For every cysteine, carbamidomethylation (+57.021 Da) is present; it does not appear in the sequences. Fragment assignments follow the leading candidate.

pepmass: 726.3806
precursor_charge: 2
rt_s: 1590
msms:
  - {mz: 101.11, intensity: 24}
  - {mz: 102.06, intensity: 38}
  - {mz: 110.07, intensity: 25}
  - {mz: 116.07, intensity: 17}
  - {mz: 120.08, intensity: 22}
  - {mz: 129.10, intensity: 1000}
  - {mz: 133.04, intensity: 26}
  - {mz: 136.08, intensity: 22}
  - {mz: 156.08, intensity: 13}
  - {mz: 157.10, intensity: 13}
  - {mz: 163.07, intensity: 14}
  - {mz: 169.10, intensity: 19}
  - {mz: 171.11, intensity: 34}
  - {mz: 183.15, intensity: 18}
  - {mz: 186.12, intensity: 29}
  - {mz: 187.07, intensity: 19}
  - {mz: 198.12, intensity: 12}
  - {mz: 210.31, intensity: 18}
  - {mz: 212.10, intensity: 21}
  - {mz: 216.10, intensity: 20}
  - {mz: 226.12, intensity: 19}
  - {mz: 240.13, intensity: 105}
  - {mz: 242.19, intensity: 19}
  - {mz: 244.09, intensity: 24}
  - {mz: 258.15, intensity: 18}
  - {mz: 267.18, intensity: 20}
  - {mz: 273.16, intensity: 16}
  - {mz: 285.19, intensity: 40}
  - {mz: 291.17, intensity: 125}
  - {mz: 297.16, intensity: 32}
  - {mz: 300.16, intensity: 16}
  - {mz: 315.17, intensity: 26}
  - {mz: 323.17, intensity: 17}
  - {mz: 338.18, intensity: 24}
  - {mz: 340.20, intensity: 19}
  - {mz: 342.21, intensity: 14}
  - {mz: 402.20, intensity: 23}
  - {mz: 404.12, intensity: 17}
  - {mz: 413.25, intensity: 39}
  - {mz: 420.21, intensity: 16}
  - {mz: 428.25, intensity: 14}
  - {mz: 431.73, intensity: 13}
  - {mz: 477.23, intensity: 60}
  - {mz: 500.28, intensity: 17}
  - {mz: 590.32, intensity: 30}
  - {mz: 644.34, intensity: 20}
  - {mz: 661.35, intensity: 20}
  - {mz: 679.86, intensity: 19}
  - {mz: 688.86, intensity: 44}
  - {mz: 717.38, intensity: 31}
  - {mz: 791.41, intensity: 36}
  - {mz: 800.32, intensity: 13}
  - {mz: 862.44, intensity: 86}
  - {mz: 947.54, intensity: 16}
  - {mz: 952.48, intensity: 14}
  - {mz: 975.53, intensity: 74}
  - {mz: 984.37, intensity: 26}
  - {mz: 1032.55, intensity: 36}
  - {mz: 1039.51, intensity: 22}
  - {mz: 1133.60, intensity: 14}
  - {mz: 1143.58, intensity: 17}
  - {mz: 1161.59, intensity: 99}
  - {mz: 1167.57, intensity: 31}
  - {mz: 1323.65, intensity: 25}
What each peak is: 163.07 = y2 | 291.17 = y3 | 420.21 = y4 | 477.23 = y5 | 590.32 = y6 | 661.35 = y7 | 952.48 = y10 | 1039.51 = y11 | 1167.57 = y13 | 1323.65 = y15 | 186.12 = b2 | 285.19 = b3 | 342.21 = b4 | 413.25 = b5 | 500.28 = b6 | 644.34 = b8 | 791.41 = b9 | 862.44 = b10 | 431.73 = b10 2+ | 975.53 = b11 | 1032.55 = b12 | 1161.59 = b13 | 688.86 = b15 2+ | 273.16 = y3-H2O | 402.20 = y4-H2O | 169.10 = b2-NH3 | 267.18 = b3-H2O | 1143.58 = b13-H2O | 679.86 = b15-H2O 2+ | 101.11 = a1 | 947.54 = a11 | 1133.60 = a13 | 717.38 = p-H2O 2+ | 216.10 = internal-GAS | 297.16 = internal-GEK-H2O | 300.16 = internal-LGE | 315.17 = internal-GEK | 428.25 = internal-LGEK | 102.06 = immonium E | 120.08 = immonium F
Possible identities:
1. KGVGASGSFALGEKSG [0.99]
Chemical formula: C62H102N18O22
Theoretical neutral mass: 1450.7416 Da
Share of listed intensity explained: 45%
Bonds covered: 14 of 15
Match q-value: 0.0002
Precursor neutral mass: 1450.747 Da
Order not shown by the fragments: G7-S8

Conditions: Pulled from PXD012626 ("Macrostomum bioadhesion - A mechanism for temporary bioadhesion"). Species of origin: Macrostomum lignano. Sample conditions: strain: DV1; material: tail tissue; extract: deglycosylated. The digesting enzyme was Lys-N. Instrument: Q Exactive (fragmentation by HCD).